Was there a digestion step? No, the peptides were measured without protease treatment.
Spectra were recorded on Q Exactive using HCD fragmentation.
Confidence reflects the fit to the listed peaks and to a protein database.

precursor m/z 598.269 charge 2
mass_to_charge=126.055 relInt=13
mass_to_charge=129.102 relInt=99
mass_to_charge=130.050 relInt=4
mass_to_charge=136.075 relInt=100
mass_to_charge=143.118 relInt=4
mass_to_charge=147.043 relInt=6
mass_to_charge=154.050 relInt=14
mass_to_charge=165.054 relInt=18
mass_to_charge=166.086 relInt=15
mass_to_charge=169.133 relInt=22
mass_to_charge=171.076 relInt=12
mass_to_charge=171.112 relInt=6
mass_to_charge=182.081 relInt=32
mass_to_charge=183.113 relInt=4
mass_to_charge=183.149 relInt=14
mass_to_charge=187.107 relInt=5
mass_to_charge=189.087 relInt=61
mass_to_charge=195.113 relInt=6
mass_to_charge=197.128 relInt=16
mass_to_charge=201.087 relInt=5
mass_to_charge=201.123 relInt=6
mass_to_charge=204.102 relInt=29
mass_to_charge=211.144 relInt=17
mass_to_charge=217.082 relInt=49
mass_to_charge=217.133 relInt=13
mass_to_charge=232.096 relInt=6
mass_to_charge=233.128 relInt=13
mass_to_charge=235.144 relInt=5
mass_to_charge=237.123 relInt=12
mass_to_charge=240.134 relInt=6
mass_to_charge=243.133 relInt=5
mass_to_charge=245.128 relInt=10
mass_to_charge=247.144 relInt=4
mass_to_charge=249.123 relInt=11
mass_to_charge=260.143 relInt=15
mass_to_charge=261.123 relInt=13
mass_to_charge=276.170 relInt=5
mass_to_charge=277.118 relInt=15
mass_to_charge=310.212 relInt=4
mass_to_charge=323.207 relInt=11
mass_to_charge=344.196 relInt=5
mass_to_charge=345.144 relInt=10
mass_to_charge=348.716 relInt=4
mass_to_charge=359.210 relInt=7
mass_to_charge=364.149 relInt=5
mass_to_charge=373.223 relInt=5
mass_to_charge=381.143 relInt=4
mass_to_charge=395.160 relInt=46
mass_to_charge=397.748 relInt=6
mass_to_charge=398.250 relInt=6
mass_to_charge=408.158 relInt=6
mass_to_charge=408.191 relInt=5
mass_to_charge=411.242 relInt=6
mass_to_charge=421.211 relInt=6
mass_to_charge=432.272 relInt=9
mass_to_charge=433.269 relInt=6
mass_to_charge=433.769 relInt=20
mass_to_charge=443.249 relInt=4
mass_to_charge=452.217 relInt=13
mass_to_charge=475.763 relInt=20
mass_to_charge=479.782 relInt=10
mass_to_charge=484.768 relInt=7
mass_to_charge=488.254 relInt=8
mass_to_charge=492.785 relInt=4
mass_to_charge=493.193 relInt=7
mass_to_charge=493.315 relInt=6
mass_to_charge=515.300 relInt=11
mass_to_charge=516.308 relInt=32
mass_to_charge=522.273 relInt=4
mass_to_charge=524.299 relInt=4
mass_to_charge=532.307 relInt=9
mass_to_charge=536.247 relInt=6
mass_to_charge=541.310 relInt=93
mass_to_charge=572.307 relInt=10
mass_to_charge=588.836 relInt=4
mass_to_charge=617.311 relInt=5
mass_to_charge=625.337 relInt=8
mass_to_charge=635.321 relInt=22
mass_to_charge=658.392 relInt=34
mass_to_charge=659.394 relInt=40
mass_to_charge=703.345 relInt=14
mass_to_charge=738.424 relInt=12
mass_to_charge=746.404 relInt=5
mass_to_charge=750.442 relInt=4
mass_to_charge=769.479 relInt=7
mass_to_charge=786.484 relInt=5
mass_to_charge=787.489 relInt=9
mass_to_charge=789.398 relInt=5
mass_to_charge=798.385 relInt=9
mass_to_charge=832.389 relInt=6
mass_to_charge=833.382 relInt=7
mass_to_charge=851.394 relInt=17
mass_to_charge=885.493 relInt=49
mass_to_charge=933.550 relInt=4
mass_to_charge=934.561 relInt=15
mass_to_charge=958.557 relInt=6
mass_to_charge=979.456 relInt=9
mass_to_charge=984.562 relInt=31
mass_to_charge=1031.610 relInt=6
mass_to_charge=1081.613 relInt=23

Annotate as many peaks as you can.
182.081 → y1+ +Y
345.144 → y2+ +Y
572.307 → y4+ +KV
703.345 → y5+ +M
832.389 → y6+ +E
979.456 → y7+ +F
217.082 → b2+ +SE
364.149 → b3+ +F
493.193 → b4+ +E
851.394 → b7+ +MKV
833.382 → b7-H2O+
189.087 → a2+
359.210 → int MKV
408.158 → int FEM
488.254 → int EMKV
522.273 → int MKVY
136.075 → immonium Y

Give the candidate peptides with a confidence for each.
SEFEMKVYY (prob. 0.99)

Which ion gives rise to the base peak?
m/z 136.075 is labelled immonium Y, which refers to the immonium ion of tyrosine.